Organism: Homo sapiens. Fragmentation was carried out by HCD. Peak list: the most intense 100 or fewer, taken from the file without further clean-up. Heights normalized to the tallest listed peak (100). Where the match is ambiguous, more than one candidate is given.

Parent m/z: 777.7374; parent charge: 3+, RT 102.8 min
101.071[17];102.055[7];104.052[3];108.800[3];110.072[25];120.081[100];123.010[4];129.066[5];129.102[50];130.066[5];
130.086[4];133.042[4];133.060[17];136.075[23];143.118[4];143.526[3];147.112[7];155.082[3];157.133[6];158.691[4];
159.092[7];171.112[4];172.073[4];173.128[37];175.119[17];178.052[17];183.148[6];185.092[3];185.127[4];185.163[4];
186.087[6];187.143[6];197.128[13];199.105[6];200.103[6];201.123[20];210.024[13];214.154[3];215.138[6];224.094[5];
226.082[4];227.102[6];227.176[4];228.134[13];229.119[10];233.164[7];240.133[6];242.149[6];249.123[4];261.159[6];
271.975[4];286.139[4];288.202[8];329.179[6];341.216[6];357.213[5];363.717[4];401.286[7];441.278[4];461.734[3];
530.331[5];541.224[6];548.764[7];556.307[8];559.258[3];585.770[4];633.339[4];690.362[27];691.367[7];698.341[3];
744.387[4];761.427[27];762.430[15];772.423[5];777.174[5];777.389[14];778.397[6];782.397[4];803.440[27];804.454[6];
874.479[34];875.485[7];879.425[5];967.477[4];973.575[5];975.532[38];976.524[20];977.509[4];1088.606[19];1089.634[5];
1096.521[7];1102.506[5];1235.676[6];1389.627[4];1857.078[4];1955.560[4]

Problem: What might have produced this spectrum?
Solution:
1. AQKIDPENAEFLTALC[Carbamidomethyl]ELRL (0.99)

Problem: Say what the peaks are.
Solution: 120.081 F immonium, 975.532 y8, 874.479 y7, 803.440 y6, 690.362 y5, 1088.606 y9, 101.071 Q immonium, 556.307 b5, 288.202 y2, 102.055 E immonium, 875.485 y7+i, 548.764 b10²⁺, 691.367 y5+i, 401.286 y3, 1096.521 b10, 200.103 b2, 541.224 internal PENAE, 1235.676 y10, 879.425 b8-NH3, 530.331 y4, 357.213 internal KID, 967.477 b9, 441.278 b4, 782.397 b7, 133.042 C(cam) immonium

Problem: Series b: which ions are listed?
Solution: b2, b4, b5, b7, b9 and b10.

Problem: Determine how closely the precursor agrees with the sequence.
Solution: Theoretical m/z 777.7386; mass error -1.6 ppm.